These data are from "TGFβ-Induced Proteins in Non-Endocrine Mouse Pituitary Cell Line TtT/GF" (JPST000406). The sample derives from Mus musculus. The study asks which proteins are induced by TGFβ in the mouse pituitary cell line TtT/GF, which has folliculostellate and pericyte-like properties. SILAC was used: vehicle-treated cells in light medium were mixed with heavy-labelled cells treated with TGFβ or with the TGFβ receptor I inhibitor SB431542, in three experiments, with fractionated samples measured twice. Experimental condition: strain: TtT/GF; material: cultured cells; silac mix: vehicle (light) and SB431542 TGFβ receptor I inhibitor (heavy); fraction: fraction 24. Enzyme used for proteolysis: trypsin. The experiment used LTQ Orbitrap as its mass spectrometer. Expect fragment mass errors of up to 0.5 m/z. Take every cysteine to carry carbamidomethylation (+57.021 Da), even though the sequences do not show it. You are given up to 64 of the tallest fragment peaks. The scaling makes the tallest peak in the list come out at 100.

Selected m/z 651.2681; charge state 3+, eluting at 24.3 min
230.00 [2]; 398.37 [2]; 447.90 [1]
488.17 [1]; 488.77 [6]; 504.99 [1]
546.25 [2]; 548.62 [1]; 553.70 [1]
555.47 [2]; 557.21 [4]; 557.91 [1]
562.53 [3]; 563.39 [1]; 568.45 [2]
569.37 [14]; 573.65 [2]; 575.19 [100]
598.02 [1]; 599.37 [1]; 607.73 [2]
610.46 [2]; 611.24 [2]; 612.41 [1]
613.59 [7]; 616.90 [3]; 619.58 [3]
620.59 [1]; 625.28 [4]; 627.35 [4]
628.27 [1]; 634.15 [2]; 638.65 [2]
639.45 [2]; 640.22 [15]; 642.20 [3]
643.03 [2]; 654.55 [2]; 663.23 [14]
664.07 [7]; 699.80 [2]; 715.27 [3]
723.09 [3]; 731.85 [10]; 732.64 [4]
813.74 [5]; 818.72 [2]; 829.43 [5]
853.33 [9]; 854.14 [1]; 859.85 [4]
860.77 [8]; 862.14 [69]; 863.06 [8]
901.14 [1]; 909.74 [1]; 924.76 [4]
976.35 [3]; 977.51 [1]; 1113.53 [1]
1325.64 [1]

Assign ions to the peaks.
y6 at 715.27 | y7 +N at 829.43 | y9^2 +HF at 557.21 | y11^2 +PD at 663.23 | y12^2 +H at 731.85 | y13^2 +Y at 813.74 | y14^2 +P at 862.14 | y14^3 at 575.19 | y15^3 +D at 613.59 | b2 +ND at 230.00 | b5 +PYH at 627.35 | b9^2 at 562.53 | b10^2 +N at 619.58 | y12-18^2 at 723.09 | y14-18^3 or y14-17^3 at 569.37 | y14-18^2 or y14-17^2 at 853.33 | b5 isotope at 628.27

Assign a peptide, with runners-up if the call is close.
1. NDPYHPDHFNCANCGK[+6.0201] (confidence 99%)